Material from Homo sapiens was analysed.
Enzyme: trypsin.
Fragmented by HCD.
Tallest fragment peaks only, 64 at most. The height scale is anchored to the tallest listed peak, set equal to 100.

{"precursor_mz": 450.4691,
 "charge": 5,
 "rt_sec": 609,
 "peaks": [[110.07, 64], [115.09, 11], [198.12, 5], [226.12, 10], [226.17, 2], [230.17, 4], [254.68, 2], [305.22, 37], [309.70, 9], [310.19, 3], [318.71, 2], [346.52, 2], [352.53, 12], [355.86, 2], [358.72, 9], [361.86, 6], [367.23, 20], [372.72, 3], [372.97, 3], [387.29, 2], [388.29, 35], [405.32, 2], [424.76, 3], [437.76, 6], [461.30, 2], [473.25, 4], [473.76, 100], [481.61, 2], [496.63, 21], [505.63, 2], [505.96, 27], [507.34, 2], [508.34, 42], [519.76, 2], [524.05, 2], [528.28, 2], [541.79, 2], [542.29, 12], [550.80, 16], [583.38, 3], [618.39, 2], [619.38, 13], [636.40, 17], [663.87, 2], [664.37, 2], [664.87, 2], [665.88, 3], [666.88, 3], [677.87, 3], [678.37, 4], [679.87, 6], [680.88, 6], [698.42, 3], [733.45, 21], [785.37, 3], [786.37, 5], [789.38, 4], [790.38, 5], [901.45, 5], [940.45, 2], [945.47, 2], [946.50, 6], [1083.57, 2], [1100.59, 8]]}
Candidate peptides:
1. (tmtpro)-GGR(me2)GGGGDHK(tmtpro)PQGK(tmtpro) (35%)
Explained peaks: 110.07: imm H, 198.12: PQ-CO internal, 226.12: PQ internal, 226.17: y1++, 254.68: y2++, 305.22: cleaved tag, 310.19: y3-NH3++, 318.71: y3++, 358.72: y4-NH3++, 361.86: b9+++, 367.23: y4++, 473.76: b8++, 505.96: b10+++, 508.34: y2, 542.29: b9++, 583.38: y5++, 618.39: y3-H2O, 619.38: y3-NH3, 636.40: y3, 733.45: y4, 946.50: b8, 1083.57: b9